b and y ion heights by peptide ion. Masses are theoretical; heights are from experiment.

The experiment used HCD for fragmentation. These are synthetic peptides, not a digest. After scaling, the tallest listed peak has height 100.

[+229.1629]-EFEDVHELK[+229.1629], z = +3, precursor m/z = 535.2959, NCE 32
359.2128 5 b1
376.2757 28 y1
378.2343 46 y4++
427.7685 29 y5++
485.2820 1 y6++
489.3598 53 y2
493.7427 23 b6++
506.2812 4 b2
558.2640 19 b7++
614.8060 3 b8++
618.4024 70 y3
623.3375 2 y8++
635.3238 6 b3
750.3508 100 b4
755.4613 8 y4
849.4192 47 b5

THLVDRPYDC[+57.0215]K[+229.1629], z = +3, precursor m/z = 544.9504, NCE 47
239.1139 100 b2
352.1979 17 b3
376.2757 16 y1
456.2284 7 y5++
534.2789 18 y6++
536.3064 44 y2
591.7924 5 y7++
641.3266 22 y8++
651.3333 18 y3
697.8686 18 y9++
814.3967 11 y4
911.4494 24 y5

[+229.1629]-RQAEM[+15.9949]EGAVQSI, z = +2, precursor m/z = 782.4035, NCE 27
132.1019 5 y1
219.1339 9 y2
347.1925 15 y3
386.2713 2 b1
446.2609 4 y4
495.7474 10 b6++
524.2582 2 b7++
559.7767 16 b8++
574.3195 1 y6
585.3670 3 b3
609.3109 33 b9++
673.3402 100 b10++
703.3621 2 y7
714.4096 7 b4
716.8563 52 b11++
850.3975 2 y8
861.4450 1 b5
990.4876 5 b6
1118.5461 7 b8
1217.6146 17 b9
1345.6732 6 b10

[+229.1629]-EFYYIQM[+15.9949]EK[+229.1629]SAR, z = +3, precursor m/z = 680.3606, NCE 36
175.1190 47 y1
246.1561 11 y2
333.1881 10 y3
345.7266 26 y4++
359.2128 42 b1
410.2479 12 y5++
506.2812 38 b2
547.7949 1 y7++
604.3370 1 y8++
669.3445 82 b3
690.4460 8 y4
767.4003 3 y10++
819.4886 8 y5
832.4079 100 b4
840.9345 8 y11++
853.9468 1 b9++
897.4628 4 b10++
932.9814 7 b11++
945.4919 42 b5
966.5240 1 y6
1073.5505 14 b6
1094.5825 3 y7
1207.6666 1 y8

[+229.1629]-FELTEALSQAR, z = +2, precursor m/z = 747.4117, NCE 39
175.1190 100 y1
246.1561 20 y2
374.2146 9 y3
377.2386 53 b1
461.2467 20 y4
506.2812 68 b2
574.3307 7 y5
619.3653 24 b3
645.3679 32 y6
720.4130 17 b4
774.4105 10 y7
849.4556 36 b5
875.4581 18 y8
920.4927 41 b6
988.5422 21 y9
1033.5768 12 b7
1117.5848 18 y10
1120.6088 6 b8
1248.6674 2 b9
1319.7045 9 b10